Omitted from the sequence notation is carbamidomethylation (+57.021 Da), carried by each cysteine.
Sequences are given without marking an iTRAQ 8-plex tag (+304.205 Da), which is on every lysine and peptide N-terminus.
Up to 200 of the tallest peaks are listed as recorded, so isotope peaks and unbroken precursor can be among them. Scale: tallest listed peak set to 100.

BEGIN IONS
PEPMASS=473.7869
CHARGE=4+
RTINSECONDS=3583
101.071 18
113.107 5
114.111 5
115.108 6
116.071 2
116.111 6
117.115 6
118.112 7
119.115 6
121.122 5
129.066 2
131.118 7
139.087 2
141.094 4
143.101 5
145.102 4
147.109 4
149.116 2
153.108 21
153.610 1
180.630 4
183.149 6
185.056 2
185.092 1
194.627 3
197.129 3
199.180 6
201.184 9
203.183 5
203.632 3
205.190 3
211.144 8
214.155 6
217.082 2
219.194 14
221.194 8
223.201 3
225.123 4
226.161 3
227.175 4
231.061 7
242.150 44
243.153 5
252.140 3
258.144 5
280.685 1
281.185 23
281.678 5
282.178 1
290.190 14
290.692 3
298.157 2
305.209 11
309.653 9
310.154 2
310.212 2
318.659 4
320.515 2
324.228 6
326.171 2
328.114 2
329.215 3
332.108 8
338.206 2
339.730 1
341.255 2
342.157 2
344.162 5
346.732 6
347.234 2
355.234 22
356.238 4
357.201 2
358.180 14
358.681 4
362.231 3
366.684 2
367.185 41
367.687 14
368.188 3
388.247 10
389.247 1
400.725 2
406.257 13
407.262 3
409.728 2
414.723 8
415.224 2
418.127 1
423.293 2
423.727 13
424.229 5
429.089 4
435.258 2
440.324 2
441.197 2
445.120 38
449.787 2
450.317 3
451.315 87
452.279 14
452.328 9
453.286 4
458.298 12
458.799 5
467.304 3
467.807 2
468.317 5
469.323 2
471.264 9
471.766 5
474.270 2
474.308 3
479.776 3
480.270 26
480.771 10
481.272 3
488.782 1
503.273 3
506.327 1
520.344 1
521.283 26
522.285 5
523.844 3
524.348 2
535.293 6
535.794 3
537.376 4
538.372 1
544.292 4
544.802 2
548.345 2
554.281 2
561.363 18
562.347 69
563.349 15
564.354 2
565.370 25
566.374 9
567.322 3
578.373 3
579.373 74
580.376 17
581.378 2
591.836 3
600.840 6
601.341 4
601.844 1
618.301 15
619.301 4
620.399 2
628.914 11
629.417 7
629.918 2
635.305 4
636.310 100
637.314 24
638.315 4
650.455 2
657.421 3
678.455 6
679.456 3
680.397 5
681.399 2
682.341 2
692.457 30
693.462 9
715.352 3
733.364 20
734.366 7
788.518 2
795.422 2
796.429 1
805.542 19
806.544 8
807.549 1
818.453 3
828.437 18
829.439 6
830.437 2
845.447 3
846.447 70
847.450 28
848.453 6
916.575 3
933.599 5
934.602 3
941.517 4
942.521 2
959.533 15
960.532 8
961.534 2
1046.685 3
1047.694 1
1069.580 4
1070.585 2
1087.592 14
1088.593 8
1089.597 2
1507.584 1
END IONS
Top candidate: TDDPLLQLLQK
P(correct): 99%
Competing matches: none in contention
Modified residues: only the fixed ones; Calculated mass: 1891.1240 Da; Precursor mass error: -2.9 ppm; Share of listed intensity explained: 68%; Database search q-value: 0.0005; Protein: m7GpppX diphosphatase (Dcps, Q8K4F7); Location: 322-332; Precursor neutral mass: 1891.118 Da; Residues the ladder does not order: none
Peak annotations: 451.315 is y1; 226.161 is y1²⁺; 579.373 is y2; 290.190 is y2²⁺; 692.457 is y3; 346.732 is y3²⁺; 805.542 is y4; 933.599 is y5; 467.304 is y5²⁺; 1046.685 is y6; 523.844 is y6²⁺; 628.914 is y8²⁺; 406.257 is b1; 521.283 is b2; 636.310 is b3; 733.364 is b4; 846.447 is b5; 959.533 is b6; 1087.592 is b7; 561.363 is y2-H2O; 562.347 is y2-NH3; 281.678 is y2-NH3²⁺; 788.518 is y4-NH3; 916.575 is y5-NH3; 620.399 is y8-NH3²⁺; 503.273 is b2-H2O; 618.301 is b3-H2O; 715.352 is b4-H2O; 828.437 is b5-H2O; 941.517 is b6-H2O; 1069.580 is b7-H2O; 818.453 is a5; 183.149 is internal-PL-CO; 199.180 is internal-LL-CO; 211.144 is internal-PL; 214.155 is internal-LQ-CO; 227.175 is internal-LL; 231.061 is internal-DD; 242.150 is internal-LQ; 324.228 is internal-PLL; 326.171 is internal-DPL; 328.114 is internal-DDP; 355.234 is internal-LLQ; 441.197 is internal-DDPL; 452.279 is internal-PLLQ; 468.317 is internal-LLQL; 565.370 is internal-PLLQL; 678.455 is internal-PLLQLL; 101.071 is immonium Q; 305.209 is whole tag; 113.107 is reporter; 114.111 is reporter; 115.108 is reporter; 116.111 is reporter; 117.115 is reporter; 118.112 is reporter; 119.115 is reporter; 121.122 is reporter; 243.153 is internal-LQ isotope; 282.178 is y2-NH3²⁺ isotope; 290.692 is y2²⁺ isotope; 347.234 is y3²⁺ isotope; 356.238 is internal-LLQ isotope; 407.262 is b1 isotope; 453.286 is internal-PLLQ isotope; 467.807 is y5²⁺ isotope; 469.323 is internal-LLQL isotope; 522.285 is b2 isotope; 524.348 is y6²⁺ isotope; 563.349 is y2-NH3 isotope; 564.354 is y2-NH3 2nd isotope; 566.374 is internal-PLLQL isotope; 580.376 is y2 isotope; 581.378 is y2 2nd isotope; 619.301 is b3-H2O isotope; 629.417 is y8²⁺ isotope; 629.918 is y8²⁺ 2nd isotope; 637.314 is b3 isotope; 638.315 is b3 2nd isotope; 679.456 is internal-PLLQLL isotope; 693.462 is y3 isotope; 734.366 is b4 isotope; 806.544 is y4 isotope; 807.549 is y4 2nd isotope; 829.439 is b5-H2O isotope; 830.437 is b5-H2O 2nd isotope; 847.450 is b5 isotope; 848.453 is b5 2nd isotope; 934.602 is y5 isotope; 942.521 is b6-H2O isotope; 960.532 is b6 isotope; 961.534 is b6 2nd isotope; 1047.694 is y6 isotope; 1070.585 is b7-H2O isotope; 1088.593 is b7 isotope; 1089.597 is b7 2nd isotope

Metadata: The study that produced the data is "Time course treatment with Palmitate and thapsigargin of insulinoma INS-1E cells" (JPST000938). Species sampled: Rattus rattus. Sample conditions: material: INS-1E insulinoma cells; strain: INS-1E. The digesting enzyme was trypsin. Instrument: LTQ Orbitrap Velos, HCD.